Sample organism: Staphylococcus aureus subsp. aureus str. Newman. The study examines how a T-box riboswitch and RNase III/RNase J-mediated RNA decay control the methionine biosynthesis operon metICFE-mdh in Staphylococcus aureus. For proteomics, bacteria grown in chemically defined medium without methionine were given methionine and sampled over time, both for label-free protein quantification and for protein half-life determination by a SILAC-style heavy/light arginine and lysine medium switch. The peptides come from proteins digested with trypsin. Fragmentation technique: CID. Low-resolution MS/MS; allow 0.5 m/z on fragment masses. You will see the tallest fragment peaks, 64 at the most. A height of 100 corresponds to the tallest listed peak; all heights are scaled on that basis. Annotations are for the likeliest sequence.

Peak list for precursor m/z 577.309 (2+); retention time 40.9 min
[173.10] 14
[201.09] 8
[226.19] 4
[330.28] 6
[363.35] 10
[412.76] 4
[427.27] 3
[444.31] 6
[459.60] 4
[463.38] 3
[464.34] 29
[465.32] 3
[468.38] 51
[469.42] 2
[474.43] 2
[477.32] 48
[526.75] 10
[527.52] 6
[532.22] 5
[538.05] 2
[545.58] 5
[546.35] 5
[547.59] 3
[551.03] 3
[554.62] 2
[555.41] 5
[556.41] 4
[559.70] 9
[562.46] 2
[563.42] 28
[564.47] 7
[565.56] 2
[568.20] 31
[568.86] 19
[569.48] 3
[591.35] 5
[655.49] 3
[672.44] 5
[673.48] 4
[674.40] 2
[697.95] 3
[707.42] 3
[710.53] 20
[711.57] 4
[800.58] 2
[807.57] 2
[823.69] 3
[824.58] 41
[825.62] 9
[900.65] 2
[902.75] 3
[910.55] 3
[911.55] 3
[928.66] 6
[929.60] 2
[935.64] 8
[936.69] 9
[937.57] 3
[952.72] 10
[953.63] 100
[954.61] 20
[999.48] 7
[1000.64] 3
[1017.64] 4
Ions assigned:
226.19 → y2
363.35 → y3
464.34 → y4
563.42 → y5
710.53 → y6
824.58 → y7
953.63 → y8
477.32 → y8^2+
526.75 → y9^2+
201.09 → b2
330.28 → b3
444.31 → b4
591.35 → b5
928.66 → b8
999.48 → b9
546.35 → y5-NH3
807.57 → y7-NH3
935.64 → y8-H2O
468.38 → y8-H2O^2+
427.27 → b4-NH3
672.44 → b6-H2O
910.55 → b8-H2O
173.10 → a2
568.20 → p-H2O^2+
465.32 → y4 isotope
564.47 → y5 isotope
711.57 → y6 isotope
825.62 → y7 isotope
929.60 → b8 isotope
954.61 → y8 isotope
1000.64 → b9 isotope
Shortlist:
- TVENFVTHAK(+8.01) (prob. 99%)
Formula: C45[13C]6H80N12[15N]2O16
Calculated mass: 1152.6019 Da
Intensity explained: 78%
Cleavages seen: 9 of 9
Residues the ladder does not order: none